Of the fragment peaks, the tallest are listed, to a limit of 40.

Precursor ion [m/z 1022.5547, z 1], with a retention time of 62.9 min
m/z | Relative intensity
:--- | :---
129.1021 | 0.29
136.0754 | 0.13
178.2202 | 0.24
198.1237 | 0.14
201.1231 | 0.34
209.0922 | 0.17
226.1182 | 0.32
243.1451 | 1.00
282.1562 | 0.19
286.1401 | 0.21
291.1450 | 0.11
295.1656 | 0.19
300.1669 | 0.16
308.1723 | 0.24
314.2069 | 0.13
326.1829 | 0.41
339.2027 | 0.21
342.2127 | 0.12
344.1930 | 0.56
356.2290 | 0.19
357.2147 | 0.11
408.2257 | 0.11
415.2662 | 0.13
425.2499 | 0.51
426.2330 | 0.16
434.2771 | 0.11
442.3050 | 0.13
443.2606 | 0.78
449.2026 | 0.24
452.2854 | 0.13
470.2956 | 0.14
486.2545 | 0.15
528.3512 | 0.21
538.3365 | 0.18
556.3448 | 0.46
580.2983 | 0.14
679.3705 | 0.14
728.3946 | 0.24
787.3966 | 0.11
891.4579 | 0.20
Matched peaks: 295.1656 [y2], 580.2983 [y5], 679.3705 [y6], 243.1451 [b2], 344.1930 [b3], 443.2606 [b4], 556.3448 [b5], 728.3946 [b7], 891.4579 [b8], 449.2026 [y4-H2O], 425.2499 [b4-H2O], 426.2330 [b4-NH3], 538.3365 [b5-H2O], 415.2662 [a4], 528.3512 [a5], 201.1231 [internal TV], 286.1401 [internal IGD], 314.2069 [internal TVI], 442.3050 [internal KTVI], 136.0754 [imm. Y]
First choice: NKTVIGDYL
Reliability: 99%
Mods: none
Backbone bonds with an ion: 6 of 8
Source protein: Cytohesin-3 (CYTH3, O43739)
Location: 112-120
Precursor neutral mass: 1021.547 Da
Order not fixed by the main ion series: N1-K2, G6-D7

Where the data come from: Source organism: Homo sapiens. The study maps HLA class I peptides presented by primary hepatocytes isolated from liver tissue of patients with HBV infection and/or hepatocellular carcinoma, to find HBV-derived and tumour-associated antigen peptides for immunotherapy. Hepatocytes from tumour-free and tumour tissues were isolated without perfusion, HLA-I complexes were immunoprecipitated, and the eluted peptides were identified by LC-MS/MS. Recorded for this sample: extract: HLA-I bound peptides (immunoprecipitation). Protease treatment was omitted before the peptides were measured. MS2 spectra: HCD, acquired on Orbitrap Fusion Lumos.